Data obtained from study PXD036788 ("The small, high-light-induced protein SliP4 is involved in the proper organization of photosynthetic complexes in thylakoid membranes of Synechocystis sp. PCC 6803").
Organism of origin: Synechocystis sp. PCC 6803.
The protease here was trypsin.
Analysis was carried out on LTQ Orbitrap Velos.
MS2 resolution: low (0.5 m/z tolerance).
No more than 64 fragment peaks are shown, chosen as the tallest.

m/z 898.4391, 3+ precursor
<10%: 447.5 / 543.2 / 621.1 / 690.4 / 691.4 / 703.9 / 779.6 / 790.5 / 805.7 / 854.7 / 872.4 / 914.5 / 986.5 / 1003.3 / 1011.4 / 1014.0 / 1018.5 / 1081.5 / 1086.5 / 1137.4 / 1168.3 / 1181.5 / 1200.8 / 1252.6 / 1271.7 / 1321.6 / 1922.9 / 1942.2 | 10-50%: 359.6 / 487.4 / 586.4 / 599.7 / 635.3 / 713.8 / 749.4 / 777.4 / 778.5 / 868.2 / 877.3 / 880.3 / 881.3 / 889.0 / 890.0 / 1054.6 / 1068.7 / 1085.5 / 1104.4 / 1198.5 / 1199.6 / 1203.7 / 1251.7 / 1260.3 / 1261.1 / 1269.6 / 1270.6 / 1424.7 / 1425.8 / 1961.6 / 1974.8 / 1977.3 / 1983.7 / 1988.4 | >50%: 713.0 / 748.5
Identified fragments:
m/z 586.4: y5
m/z 790.5: y7 +GF
m/z 621.1: y11++
m/z 1424.7: y13 +PS
m/z 713.0: y13++
m/z 748.5: y14++ +A
m/z 854.7: y16++ +VI
m/z 1011.4: y20++
m/z 1068.7: y21++ +N
m/z 986.5: b11
m/z 1085.5: b12 +V
m/z 543.2: b12++
m/z 1198.5: b13 +I
m/z 599.7: b13++
m/z 1269.6: b14 +A
m/z 635.3: b14++
m/z 1054.6: b22++
m/z 1203.7: b25++ +VQA
m/z 1260.3: b26++ +I
m/z 1018.5: y9-H2O
m/z 703.9: y13-H2O++
m/z 1181.5: b13-NH3
m/z 487.4: y4 or b5
m/z 1104.4: y22++ or b23++
m/z 1086.5: b12 M+1
m/z 1199.6: b13 M+1
m/z 1270.6: b14 M+1
m/z 1425.8: y13 M+1
Call: TAVSQANAGADVIAPSGM[Oxidation]MDGFVQAIR
Confidence in the match: 75%
Close rivals: TAVSQANAGADVIAPSGMM[Oxidation]DGFVQAIR (15%)
The fragments leave the site open.
Protein match: Delta-aminolevulinic acid dehydratase (hemB, P77969); Taxon: Synechocystis sp.; Measured neutral mass: 2692.295 Da